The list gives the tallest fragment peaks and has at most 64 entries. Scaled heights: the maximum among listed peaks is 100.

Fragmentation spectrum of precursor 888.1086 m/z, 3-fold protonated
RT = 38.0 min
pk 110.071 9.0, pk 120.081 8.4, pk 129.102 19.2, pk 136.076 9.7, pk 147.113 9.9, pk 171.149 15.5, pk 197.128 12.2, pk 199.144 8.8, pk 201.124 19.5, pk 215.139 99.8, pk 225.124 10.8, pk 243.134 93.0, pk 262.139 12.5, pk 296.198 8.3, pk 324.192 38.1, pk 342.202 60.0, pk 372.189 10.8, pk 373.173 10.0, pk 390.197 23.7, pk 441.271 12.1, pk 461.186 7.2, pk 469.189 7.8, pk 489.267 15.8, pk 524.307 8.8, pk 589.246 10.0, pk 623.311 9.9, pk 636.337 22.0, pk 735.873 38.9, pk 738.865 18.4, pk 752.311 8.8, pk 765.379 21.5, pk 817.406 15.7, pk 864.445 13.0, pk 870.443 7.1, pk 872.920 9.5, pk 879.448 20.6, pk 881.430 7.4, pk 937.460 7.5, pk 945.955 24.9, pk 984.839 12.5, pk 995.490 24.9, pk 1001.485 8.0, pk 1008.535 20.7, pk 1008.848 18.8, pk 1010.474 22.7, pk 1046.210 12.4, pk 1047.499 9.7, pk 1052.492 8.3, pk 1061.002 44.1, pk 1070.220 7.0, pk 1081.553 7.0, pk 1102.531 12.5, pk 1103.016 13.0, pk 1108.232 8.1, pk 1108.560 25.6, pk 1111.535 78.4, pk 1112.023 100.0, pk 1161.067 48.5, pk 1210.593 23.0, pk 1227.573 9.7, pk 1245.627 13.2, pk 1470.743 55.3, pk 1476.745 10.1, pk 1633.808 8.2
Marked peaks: 147.113: y1 | 262.139: y2 | 390.197: y3 | 489.267: y4 | 636.337: y5 | 765.379: y6 | 864.445: y7 | 995.490: y8 | 1108.560: y9 | 1245.627: y10 | 623.311: y10²⁺ | 1470.743: y12 | 735.873: y12²⁺ | 1633.808: y13 | 817.406: y13²⁺ | 881.430: y14²⁺ | 945.955: y15²⁺ | 1010.474: y16²⁺ | 1061.002: y17²⁺ | 1111.535: y18²⁺ | 1161.067: y19²⁺ | 1210.593: y20²⁺ | 243.134: b2 | 342.202: b3 | 441.271: b4 | 129.102: y1-H2O | 372.189: y3-H2O | 373.173: y3-NH3 | 872.920: y14-NH3²⁺ | 1052.492: y17-NH3²⁺ | 1102.531: y18-H2O²⁺ | 1103.016: y18-NH3²⁺ | 225.124: b2-H2O | 324.192: b3-H2O | 524.307: b5-H2O | 215.139: a2 | 171.149: int. VV-CO | 199.144: int. VV | 201.124: int. VT | 461.186: int. TTEE | 110.071: imm. H | 120.081: imm. F | 136.076: imm. Y
Potential peptides: {"EIVVTTEEQYPQHIMVEFVQDK": "near certain"}
Mods: none; Chemical formula: C119H184N28O39S; Monoisotopic mass: 2661.2996 Da; Explained intensity: 76%; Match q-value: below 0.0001; Protein: DUF3127 domain-containing protein (Celly_1000, F0RE67); Location: 25-46; Taxon: Cellulophaga lytica; Stretches of unproven order: E1-I2, P11-Q12

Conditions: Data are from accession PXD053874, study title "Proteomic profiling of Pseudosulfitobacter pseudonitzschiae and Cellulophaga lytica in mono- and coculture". The study covers Cellulophaga lytica and Pseudosulfitobacter pseudonitzschiae. Sample conditions: material: cells from agar colonies; medium: RMAR agar (1.2% agar). Protease used: trypsin. Fragmentation was carried out by HCD, with Orbitrap Exploris 480 as the instrument.